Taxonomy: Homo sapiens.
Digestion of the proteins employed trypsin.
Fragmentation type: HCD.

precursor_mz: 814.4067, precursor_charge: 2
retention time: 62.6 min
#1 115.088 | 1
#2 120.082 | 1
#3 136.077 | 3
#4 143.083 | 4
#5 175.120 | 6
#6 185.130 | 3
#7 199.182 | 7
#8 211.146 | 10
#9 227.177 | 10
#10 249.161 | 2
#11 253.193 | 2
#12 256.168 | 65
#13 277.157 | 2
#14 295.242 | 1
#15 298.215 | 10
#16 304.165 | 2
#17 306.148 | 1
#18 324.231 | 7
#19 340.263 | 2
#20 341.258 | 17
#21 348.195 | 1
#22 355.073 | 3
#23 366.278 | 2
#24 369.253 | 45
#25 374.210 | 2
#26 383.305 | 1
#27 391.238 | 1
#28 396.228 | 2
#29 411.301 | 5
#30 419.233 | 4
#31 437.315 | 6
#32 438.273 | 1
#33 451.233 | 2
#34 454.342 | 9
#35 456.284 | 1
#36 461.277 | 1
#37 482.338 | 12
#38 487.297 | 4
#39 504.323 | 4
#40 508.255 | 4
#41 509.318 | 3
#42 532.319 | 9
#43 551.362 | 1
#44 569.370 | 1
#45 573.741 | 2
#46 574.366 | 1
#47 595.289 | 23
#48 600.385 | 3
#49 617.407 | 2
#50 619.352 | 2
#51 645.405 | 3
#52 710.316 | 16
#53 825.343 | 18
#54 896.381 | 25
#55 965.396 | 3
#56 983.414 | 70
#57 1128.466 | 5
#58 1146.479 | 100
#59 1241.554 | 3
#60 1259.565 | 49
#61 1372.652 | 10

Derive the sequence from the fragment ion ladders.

The precursor is at m/z 814.4067, its charge is 2+, and its neutral mass is 1626.799 Da.

y ions in order from the C-terminus, measured from water plus a proton (19.018):
y1 175.120: +156.102 = R
y2 304.165: +129.045 = E
y3 451.233: +147.068 = F
y4 508.255: +57.022 = G
y5 595.289: +87.034 = S
y6 710.316: +115.027 = D
y7 825.343: +115.027 = D
y8 896.381: +71.038 = A
y9 983.414: +87.033 = S
y10 1146.479: +163.065 = Y
y11 1259.565: +113.086 = L/I
y12 1372.652: +113.087 = L/I
From the end of the y ladder to the whole peptide (MH+): 255.15 = a gap (could be R + V, in either order)

b ions read from the N-terminal end; the starting point is a proton (1.007):
b2 143.083: +142.076 = a gap consistent with A + A
b3 256.168: +113.085 = L/I
b4 369.253: +113.085 = L/I
b5 482.338: +113.085 = L/I
b6 645.405: +163.067 = Y

Result: <142.076>LLLYSADDSGFER, incomplete where a mass is shown. L = Leu or Ile.

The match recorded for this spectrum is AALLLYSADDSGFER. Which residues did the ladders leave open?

142.076 Da is AA, whose residues add up to 142.074.
The peptide's calculated mass is 1626.789 Da.

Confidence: confident
Ion assignments: y1 175.120, y2 304.165, y3 451.233, y4 508.255, y5 595.289, y6 710.316, y7 825.343, y8 896.381, y9 983.414, y10 1146.479, y10++ 573.741, y11 1259.565, y12 1372.652, b2 143.083, b3 256.168, b4 369.253, b5 482.338, b6 645.405, y9-H2O 965.396, y10-H2O 1128.466, y11-H2O 1241.554, a2 115.088, a4 341.258, a5 454.342, a6 617.407, int AL 185.130, int LL-CO 199.182, int LL 227.177, int LY-CO 249.161, int LY 277.157, int ALL 298.215, int LLL 340.263, int ALLL 411.301, F immonium 120.082, Y immonium 136.077